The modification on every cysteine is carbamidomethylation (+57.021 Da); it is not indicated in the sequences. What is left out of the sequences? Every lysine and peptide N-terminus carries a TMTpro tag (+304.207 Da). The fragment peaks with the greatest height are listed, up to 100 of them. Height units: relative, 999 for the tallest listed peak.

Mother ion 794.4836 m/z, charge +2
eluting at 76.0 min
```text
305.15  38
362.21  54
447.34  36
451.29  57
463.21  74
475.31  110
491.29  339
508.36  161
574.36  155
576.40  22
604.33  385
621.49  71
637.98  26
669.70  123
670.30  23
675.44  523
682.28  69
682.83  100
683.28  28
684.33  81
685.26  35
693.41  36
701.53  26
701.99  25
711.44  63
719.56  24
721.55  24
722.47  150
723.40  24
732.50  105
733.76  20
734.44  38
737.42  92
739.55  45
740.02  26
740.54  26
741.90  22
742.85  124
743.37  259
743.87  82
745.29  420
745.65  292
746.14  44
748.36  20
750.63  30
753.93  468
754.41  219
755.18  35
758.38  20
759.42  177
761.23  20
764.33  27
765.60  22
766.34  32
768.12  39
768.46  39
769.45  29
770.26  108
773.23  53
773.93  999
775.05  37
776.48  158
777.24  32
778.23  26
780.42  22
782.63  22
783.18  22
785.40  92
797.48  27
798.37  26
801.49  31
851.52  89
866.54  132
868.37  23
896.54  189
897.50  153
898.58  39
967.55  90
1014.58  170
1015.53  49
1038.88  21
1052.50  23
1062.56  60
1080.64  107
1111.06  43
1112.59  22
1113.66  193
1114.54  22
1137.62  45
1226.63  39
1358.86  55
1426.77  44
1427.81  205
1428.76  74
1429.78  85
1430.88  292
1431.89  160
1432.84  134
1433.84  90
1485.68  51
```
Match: GIVYETIGK
Probability correct: 50%
Not ruled out: GIVYETLGK, probability 50%
Mass alone cannot separate the I and L versions.
Measured neutral mass: 1586.953 Da
Fragment ions (best match): 491.29: y2-NH3 | 1113.66: y7 | 1014.58: y6 | 508.36: y2 | 574.36: b3 | 722.47: y4 | 866.54: b5 | 475.31: b2 | 1080.64: b7 | 737.42: b4 | 785.40: p-H2O^2 | 967.55: b6 | 851.52: y5 | 621.49: y3 | 1062.56: b7-H2O | 451.29: y1 | 362.21: b1 | 1015.53: y6+i | 1137.62: b8 | 447.34: a2 | 723.40: y4+i | 1114.54: y7+i

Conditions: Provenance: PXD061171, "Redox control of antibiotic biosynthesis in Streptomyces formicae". The sample was prepared from Streptomyces formicae. The sample: material: whole-cell biomass; medium: SFM agar; time: 5 days growth. Protease used: trypsin. The spectra come from Orbitrap Eclipse, and fragmentation was by CID. Low-resolution MS/MS; allow 0.5 m/z on fragment masses.